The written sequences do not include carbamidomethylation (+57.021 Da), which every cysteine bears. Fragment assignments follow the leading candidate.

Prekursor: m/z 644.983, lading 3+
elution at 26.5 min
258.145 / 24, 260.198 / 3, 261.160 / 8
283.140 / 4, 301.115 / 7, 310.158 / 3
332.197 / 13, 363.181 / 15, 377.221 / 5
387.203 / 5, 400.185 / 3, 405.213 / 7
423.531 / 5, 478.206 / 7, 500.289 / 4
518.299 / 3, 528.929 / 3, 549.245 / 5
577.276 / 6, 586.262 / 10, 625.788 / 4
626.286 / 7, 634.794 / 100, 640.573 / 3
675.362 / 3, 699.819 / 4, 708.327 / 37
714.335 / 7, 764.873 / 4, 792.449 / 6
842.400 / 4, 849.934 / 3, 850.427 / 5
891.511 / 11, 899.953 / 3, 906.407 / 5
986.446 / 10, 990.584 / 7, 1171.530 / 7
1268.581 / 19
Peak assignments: 363.181 [y3], 478.206 [y4], 577.276 [y5], 714.335 [y6], 842.400 [y7], 986.446 [y9], 1171.530 [y11], 586.262 [y11^2], 1268.581 [y12], 634.794 [y12^2], 708.327 [y13^2], 764.873 [y14^2], 258.145 [b3], 405.213 [b4], 518.299 [b5], 549.245 [y10-17^2], 625.788 [y12-18^2], 626.286 [y12-17^2], 699.819 [y13-17^2], 387.203 [b4-18], 500.289 [b5-18], 377.221 [a4], 261.160 [internal FL], 283.140 [internal PGQ], 332.197 [internal AFL]
Potential peptides:
  SVAFLFPGQGSQHVDMGR (0.99)
Calculated monoisotopic mass: 1931.9312 Da | Share of listed intensity explained: 82% | Cleavages seen: 11 of 17 | Stretches of unproven order: S1-A3, G8-Q9, G10-S11, M16-R18

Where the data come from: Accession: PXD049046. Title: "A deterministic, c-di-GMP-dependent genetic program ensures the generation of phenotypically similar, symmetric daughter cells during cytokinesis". This one is from Myxococcus xanthus. Digestion of the proteins employed trypsin. Instrument: Orbitrap Exploris 480 (fragmentation by HCD).